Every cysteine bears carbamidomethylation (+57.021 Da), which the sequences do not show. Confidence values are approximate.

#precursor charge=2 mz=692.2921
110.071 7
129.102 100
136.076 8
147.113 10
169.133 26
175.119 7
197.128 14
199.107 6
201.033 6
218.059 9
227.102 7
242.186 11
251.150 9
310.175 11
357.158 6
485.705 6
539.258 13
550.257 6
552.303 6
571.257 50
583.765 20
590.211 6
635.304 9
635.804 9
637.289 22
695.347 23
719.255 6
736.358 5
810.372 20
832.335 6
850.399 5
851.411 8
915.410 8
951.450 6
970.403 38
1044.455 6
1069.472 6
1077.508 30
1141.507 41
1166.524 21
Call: GCPVCN(+0.98)GSGYVGR (prob. 99%)
PTMs: deamidation on N6
Precursor mass error: -0.8 ppm
Matched intensity: 27%
Order taken from the database: G1-C2, G7-G12
Fragment matches: Y immonium at 136.076 | y1 at 175.119 | b2 at 218.059 | int CPV at 357.158 | y9^2 at 485.705 | y11^2 at 583.765 | y7 at 695.347 | y8 at 810.372 | y9 at 970.403 | y10 at 1069.472 | y11 at 1166.524

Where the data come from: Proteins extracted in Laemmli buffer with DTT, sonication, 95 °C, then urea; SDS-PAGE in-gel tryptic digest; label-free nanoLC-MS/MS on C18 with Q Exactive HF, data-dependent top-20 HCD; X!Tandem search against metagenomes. Conditions of this sample: organism: microbial mat metagenome (Epsilon- and Gammaproteobacteria); material: filamentous microbial biofilm; setting: shallow-water marine gas vent, about 3 m depth; extract: total protein, Laemmli buffer and urea, in-gel trypsin digest; method: label-free nanoLC-MS/MS, C18, Q Exactive HF, data-dependent acquisition. Digest: trypsin.